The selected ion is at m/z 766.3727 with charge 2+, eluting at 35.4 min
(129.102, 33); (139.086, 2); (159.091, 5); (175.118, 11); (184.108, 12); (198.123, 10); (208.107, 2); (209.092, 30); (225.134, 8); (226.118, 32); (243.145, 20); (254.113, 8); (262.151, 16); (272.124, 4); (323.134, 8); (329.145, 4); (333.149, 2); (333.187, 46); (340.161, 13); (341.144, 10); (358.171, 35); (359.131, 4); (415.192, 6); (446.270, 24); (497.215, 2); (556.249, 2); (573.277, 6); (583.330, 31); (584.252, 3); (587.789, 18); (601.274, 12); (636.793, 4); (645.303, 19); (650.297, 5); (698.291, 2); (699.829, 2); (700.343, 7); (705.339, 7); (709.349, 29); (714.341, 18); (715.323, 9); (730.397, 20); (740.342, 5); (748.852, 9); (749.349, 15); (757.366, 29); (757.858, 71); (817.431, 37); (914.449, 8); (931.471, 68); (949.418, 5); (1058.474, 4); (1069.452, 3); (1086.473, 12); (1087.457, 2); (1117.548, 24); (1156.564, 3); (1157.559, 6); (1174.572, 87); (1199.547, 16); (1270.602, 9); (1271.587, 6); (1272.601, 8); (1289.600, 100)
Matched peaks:
mz,ion
175.118,y1
262.151,y2
333.187,y3
446.270,y4
583.330,y5
730.397,y6
817.431,y7
931.471,y8
1117.548,y9
1174.572,y10
587.789,y10++
1289.600,y11
645.303,y11++
709.349,y12++
243.145,b2
358.171,b3
415.192,b4
601.274,b5
949.418,b8
1086.473,b9
1199.547,b10
1270.602,b11
914.449,y8-NH3
1156.564,y10-H2O
1271.587,y11-H2O
636.793,y11-NH3++
700.343,y12-H2O++
225.134,b2-H2O
226.118,b2-NH3
340.161,b3-H2O
341.144,b3-NH3
698.291,b6-NH3
1069.452,b9-NH3
573.277,a5
1058.474,a9
757.366,p-H2O++
757.858,p-NH3++
359.131,int DGW
159.091,immonium W
1272.601,y11-H2O iso1
Candidates:
1) NKDGWNSFHIASR | confident
Theoretical neutral mass: 1530.7328 Da; Share of listed intensity explained: 81%; Species: Homo sapiens; Order not shown by the fragments: none

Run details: Taxon: Homo sapiens. Digest: trypsin. MS/MS fragmentation: HCD.